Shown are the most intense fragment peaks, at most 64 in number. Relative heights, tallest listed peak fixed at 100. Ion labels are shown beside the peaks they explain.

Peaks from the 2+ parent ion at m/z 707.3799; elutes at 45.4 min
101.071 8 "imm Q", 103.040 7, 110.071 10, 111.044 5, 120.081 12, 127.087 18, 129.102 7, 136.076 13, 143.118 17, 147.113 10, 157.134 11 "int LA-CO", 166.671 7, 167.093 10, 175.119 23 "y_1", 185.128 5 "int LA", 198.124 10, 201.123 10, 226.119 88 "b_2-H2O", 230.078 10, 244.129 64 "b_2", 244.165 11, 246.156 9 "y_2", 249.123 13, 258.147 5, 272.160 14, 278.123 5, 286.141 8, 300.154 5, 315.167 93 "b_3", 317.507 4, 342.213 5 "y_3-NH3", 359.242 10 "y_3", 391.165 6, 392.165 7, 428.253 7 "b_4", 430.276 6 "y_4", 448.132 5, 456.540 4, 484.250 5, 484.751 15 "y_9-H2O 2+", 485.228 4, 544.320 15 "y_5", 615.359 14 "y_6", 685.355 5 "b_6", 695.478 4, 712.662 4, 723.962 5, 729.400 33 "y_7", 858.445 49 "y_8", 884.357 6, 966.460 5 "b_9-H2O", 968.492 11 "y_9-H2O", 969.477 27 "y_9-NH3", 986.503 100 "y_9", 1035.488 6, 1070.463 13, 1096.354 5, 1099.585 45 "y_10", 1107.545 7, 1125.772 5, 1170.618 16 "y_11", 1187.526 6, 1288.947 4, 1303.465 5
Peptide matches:
  (carb)-SLAIQENANALAR (prob. 99%)
PTMs: carbamylation on the N-terminus
Formula: C58H100N20O21
Mass error: +5.7 ppm
Matched intensity: 68%
Source protein: Fructose-bisphosphate aldolase B (ALDOB, P05062)
Position in protein: 161-173
Observed mass: 1412.745 Da
Residues whose order the peaks leave open: S1-L2

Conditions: The biological material was derived from Homo sapiens. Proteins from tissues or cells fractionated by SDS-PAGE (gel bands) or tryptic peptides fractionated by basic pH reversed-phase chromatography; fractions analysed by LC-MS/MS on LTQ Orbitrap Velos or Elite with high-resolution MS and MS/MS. Conditions of this sample: clinical group: histologically normal; time: adult; material: kidney; extract: basic reversed-phase peptide fractionation; method: basic reversed-phase fractionation, LTQ Orbitrap Velos; fraction: 05. How were the ions fragmented? By HCD.